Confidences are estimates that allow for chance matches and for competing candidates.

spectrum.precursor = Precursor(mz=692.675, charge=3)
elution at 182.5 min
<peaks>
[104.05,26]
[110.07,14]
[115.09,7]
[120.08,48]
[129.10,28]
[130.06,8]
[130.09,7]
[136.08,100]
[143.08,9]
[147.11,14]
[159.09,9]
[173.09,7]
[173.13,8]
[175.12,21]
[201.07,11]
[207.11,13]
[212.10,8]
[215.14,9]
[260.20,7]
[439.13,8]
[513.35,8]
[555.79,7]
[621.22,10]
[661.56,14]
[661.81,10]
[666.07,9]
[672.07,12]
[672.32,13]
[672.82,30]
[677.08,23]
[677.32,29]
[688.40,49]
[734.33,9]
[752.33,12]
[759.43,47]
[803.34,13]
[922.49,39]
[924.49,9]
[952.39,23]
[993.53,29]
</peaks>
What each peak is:
147.11: y1 +K
260.20: y2 +L
688.40: y7
759.43: y8 +A
922.49: y9 +Y
993.53: y10 +A
439.13: b3 +YC(+57.02)D
752.33: b6 +VTL
129.10: y1-H2O
130.09: y1-NH3
621.22: b5-H2O
952.39: b8-H2O
215.14: internal-TL
104.05: imm. M
136.08: imm. Y
Peptide call: YC(+57.02)DVTLMSLAYAGTGNVLK
Estimated confidence: 90%
Modified residues: carbamidomethylation on C2
Formula: C91H146N22O29S2
Share of listed intensity explained: 54%
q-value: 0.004
Precursor neutral mass: 2075.003 Da

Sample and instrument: The proteins were cleaved with trypsin. The measurements were made on Q Exactive.